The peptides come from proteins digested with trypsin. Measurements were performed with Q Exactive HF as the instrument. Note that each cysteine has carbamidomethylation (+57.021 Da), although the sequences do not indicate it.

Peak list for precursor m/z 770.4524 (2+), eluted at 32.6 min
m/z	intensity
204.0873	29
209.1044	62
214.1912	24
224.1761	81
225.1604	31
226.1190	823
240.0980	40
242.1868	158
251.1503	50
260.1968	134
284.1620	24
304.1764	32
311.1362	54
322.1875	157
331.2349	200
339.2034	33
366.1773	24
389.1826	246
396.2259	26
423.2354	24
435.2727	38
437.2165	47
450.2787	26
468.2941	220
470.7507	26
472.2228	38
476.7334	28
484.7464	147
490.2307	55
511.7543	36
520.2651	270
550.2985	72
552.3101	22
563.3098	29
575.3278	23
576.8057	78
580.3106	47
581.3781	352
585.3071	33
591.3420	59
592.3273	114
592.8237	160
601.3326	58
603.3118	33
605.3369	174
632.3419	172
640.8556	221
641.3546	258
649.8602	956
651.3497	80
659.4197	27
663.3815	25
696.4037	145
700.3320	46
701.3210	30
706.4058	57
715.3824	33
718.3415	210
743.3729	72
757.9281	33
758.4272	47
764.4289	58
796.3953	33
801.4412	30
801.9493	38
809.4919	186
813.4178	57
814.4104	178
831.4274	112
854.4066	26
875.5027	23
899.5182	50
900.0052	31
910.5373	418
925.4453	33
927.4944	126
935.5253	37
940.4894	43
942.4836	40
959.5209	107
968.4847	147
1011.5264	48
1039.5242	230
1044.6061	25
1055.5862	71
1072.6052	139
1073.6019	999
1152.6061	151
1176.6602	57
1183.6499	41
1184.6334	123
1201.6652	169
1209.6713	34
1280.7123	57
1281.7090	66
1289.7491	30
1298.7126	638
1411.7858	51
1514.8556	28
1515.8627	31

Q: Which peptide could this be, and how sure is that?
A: KLPQYTLDLHAIK 99%

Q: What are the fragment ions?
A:
* 1073.6019 = y9
* 649.8602 = y11^2
* 226.1190 = internal PQ
* 1298.7126 = y11
* 910.5373 = y8
* 581.3781 = y5
* 641.3546 = b11^2 13C
* 389.1826 = internal PQY
* 640.8556 = b11^2
* 468.2941 = y4
* 718.3415 = internal PQYTLD
* 331.2349 = y3
* 809.4919 = y7
* 605.3369 = b10^2
* 632.3419 = b11-17^2
* 1201.6652 = y10
* 592.8237 = y10-17^2
* 242.1868 = b2
* 322.1875 = internal LHA
* 696.4037 = y6
* 1072.6052 = b9
* 260.1968 = y2
* 1184.6334 = y10-17
* 592.3273 = y10-18^2
* 959.5209 = b8
* 224.1761 = b2-18
* 1055.5862 = b9-17
* 1281.7090 = b11 13C
* 209.1044 = internal HA
* 601.3326 = y10^2
* 1280.7123 = b11
* 706.4058 = y12^2
* 490.2307 = internal PQYT
* 1411.7858 = y12
* 251.1503 = internal LH
* 437.2165 = internal DLHA
* 1183.6499 = y10-18
* 435.2727 = internal LHAI
* 1209.6713 = b10
* 603.3118 = internal PQYTL
* 339.2034 = internal LPQ
* 225.1604 = b2-17
* 1044.6061 = a9
* 214.1912 = a2
* 366.1773 = internal DLH

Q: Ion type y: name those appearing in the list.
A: y2, y3, y4, y5, y6, y7, y8, y9, y10, y11 and y12.

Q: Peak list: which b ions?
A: b2, b8, b9, b10 and b11.

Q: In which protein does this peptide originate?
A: Apolipophorin (Q68YP1), residues 324 to 336 (not unique: other genes encoding it, 1).

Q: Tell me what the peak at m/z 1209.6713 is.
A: That peak, m/z 1209.6713, is b10: the first 10 residues (KLPQYTLDLH), charge 1+.